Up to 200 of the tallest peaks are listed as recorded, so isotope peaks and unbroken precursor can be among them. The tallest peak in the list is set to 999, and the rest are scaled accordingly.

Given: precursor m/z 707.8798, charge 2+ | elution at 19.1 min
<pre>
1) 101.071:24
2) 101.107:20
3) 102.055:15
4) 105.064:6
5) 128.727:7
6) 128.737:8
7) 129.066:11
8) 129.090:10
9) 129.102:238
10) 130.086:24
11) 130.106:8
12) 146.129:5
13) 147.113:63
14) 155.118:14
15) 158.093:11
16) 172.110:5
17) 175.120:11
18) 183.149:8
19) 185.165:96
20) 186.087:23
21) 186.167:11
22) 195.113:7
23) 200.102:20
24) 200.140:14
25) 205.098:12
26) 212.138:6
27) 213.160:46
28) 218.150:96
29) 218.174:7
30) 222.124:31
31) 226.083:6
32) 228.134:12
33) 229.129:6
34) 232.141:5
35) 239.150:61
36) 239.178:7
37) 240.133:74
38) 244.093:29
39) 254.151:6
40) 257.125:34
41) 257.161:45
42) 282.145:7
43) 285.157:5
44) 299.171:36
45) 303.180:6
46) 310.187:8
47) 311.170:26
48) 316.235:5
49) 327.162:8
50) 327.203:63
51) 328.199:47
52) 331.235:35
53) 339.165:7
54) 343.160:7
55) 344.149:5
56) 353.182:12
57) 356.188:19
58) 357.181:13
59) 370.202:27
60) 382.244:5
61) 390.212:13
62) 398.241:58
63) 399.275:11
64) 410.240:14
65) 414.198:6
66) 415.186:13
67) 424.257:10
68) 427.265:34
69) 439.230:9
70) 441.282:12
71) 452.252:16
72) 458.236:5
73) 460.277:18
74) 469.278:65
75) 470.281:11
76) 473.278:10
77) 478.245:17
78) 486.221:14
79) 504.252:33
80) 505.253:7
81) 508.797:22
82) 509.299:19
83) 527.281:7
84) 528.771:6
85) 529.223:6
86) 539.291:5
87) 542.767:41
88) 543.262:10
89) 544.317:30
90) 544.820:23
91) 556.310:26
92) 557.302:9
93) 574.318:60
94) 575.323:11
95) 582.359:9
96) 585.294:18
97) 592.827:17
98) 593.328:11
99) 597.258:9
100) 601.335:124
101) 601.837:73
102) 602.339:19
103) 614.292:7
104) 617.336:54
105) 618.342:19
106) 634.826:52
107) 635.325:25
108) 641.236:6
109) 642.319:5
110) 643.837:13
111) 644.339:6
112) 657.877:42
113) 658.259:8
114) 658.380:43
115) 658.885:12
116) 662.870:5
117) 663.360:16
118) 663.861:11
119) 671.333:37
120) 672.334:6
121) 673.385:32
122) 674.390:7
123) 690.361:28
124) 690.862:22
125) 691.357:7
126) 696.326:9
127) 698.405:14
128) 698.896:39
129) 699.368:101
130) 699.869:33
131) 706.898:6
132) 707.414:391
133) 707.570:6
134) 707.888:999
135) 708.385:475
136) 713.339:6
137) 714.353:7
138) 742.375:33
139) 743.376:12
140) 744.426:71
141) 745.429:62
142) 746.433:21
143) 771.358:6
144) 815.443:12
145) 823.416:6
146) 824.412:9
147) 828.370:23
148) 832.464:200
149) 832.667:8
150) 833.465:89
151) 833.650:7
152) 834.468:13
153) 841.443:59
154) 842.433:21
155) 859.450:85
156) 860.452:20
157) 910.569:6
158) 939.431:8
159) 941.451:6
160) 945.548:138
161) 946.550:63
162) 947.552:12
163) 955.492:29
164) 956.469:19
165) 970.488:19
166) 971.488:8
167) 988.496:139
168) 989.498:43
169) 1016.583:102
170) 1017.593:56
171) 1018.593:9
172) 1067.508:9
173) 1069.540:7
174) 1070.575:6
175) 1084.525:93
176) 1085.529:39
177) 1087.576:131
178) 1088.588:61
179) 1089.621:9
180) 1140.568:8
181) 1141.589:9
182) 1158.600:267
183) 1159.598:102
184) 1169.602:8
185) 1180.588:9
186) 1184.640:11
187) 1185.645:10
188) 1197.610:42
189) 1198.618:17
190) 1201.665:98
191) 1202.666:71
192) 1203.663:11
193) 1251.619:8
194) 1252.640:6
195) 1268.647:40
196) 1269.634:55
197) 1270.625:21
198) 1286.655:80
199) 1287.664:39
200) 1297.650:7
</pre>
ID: KQAVEDAVNEIAK - 99%
Molecular formula: C60H103N17O22
Error: -0.9 ppm
Backbone bonds with an ion: 12 of 12
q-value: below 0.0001
Protein match: Large ribosomal subunit protein uL5 (rplE, B2UQM3)
Position in protein: 49-61
Organism: Akkermansia muciniphila
Neutral mass: 1413.745 Da
Assigned peaks: 101.071: imm Q, 101.107: a1, 102.055: imm E, 129.102: y1-H2O, 130.086: y1-NH3, 130.106: y1-H2O M+1, 147.113: y1, 172.110: internal-QA-CO, 200.102: internal-QA, 200.140: y2-H2O, 218.150: y2, 226.083: internal-NE-H2O, 239.150: b2-H2O, 240.133: b2-NH3, 244.093: internal-NE, 257.161: b2, 285.157: internal-AVN, 299.171: internal-QAV, 310.187: b3-H2O, 311.170: b3-NH3, 327.162: b6-H2O^2, 328.199: b3, 331.235: y3, 343.160: internal-VNE, 410.240: b4-NH3, 414.198: internal-AVNE, 427.265: b4, 460.277: y4, 478.245: b9^2, 542.767: b10^2, 556.310: b5, 574.318: y5, 575.323: y5 M+1, 634.826: b12^2, 635.325: b12^2 M+1, 643.837: y12^2, 644.339: y12^2 M+1, 671.333: b6, 672.334: b6 M+1, 673.385: y6, 674.390: y6 M+1, 699.368: parent-NH3^2, 699.869: parent-NH3^2 M+1, 742.375: b7, 743.376: b7 M+1, 744.426: y7, 824.412: b8-NH3, 841.443: b8, 842.433: y8-NH3, 859.450: y8, 860.452: y8 M+1, 955.492: b9, 970.488: y9-H2O, 971.488: y9-H2O M+1, 988.496: y9, 989.498: y9 M+1, 1067.508: b10-NH3, 1069.540: y10-H2O, 1084.525: b10, 1085.529: b10 M+1, 1087.576: y10, 1088.588: y10 M+1, 1158.600: y11, 1159.598: y11 M+1, 1180.588: b11-NH3, 1197.610: b11, 1198.618: b11 M+1, 1251.619: b12-NH3, 1268.647: b12, 1269.634: y12-NH3, 1286.655: y12, 1287.664: y12 M+1
Probably co-isolated: VINAAISKLNSAGR [z=2] - 175.120: y1, 213.160: b2, 232.141: y2, 303.180: y3, 327.203: b3, 390.212: y4, 398.241: b4, 469.278: b5, 504.252: y5, 582.359: b6, 617.336: y6, 745.429: y7, 832.464: y8, 910.569: b9, 945.548: y9, 1016.583: y10, 1201.665: y12

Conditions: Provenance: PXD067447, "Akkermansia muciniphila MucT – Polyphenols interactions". Material from Akkermansia muciniphila ATCC BAA-835 was analysed. The sample: strain: MucT (ATCC BAA-835); material: cells; medium: basal medium; treatment: vehicle control; time: 21 h. The protein sample was treated with trypsin for digestion. Instrument and fragmentation method: Orbitrap Exploris 480, HCD.